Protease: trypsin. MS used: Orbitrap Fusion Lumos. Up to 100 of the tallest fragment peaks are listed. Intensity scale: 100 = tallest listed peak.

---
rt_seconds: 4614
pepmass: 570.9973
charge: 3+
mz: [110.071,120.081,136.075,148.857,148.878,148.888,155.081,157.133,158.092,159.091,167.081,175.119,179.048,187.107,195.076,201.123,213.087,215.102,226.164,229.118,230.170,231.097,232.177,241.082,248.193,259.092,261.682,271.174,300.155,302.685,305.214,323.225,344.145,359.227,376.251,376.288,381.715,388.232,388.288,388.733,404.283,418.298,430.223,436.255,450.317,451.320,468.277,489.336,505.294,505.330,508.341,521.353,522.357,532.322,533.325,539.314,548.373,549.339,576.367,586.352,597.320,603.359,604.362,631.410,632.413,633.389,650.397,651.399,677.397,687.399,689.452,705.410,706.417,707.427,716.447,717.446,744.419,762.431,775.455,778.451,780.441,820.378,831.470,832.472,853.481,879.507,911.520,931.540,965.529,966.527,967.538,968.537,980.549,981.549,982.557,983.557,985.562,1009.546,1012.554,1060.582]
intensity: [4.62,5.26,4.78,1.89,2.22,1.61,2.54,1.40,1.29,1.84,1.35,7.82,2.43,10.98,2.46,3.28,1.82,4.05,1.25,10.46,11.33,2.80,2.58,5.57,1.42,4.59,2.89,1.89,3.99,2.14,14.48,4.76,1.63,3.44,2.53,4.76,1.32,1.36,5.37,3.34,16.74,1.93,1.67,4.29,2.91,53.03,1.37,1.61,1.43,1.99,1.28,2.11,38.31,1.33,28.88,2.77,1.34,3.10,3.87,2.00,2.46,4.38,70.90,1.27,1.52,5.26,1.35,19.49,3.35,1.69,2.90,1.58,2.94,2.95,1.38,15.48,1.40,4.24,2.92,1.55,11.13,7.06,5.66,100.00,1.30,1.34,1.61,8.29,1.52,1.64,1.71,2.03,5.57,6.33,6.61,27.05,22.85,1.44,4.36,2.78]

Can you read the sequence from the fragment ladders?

The 3+ precursor at m/z 570.9973 corresponds to a neutral mass of 1709.970 Da.

y-ion series, C-terminus onward, starting at 19.018 (water plus a proton):
y1 451.320: +432.302 = K(+304.21)
y2 522.357: +71.037 = A
y3 651.399: +129.042 = E
y4 780.441: +129.042 = E
y5 879.507: +99.066 = V
From: last y ion; to: whole peptide (MH+); difference: 831.47 = a gap, not read here

Starting from a proton (1.007), the b series reads from the N-terminus:
b1 404.283: +403.276 = V with the terminal +304.21
b2 533.325: +129.042 = E
b3 604.362: +71.037 = A
b4 717.446: +113.084 = L/I
b5 832.472: +115.026 = D
b6 931.540: +99.068 = V
b7 1060.582: +129.042 = E
From the final b ion to the whole peptide (MH+ minus water): 632.38 = a gap, not read here

The matched peptide reads (tmtpro)-VEAIDVEEAK(tmtpro) and has a calculated mass of 1709.970 Da. These steps cannot tell L from I.

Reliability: 99%
Interpreted peaks: [(187.107, "int(DV-CO)"), (201.123, "int(ID-CO)"), (215.102, "int(DV)"), (226.164, "y1++"), (229.118, "int(ID)"), (231.097, "int(EE-CO)"), (241.082, "int(EE-H2O)"), (259.092, "int(EE)"), (261.682, "y2++"), (300.155, "int(AID)"), (305.214, "tag ion"), (344.145, "int(DVE)"), (376.288, "a1"), (381.715, "y4-H2O++"), (404.283, "b1"), (451.320, "y1"), (505.330, "a2"), (522.357, "y2"), (533.325, "b2"), (576.367, "a3"), (586.352, "b3-H2O"), (604.362, "b3"), (633.389, "y3-H2O"), (651.399, "y3"), (689.452, "a4"), (717.446, "b4"), (762.431, "y4-H2O"), (780.441, "y4"), (832.472, "b5"), (879.507, "y5"), (931.540, "b6"), (1060.582, "b7")]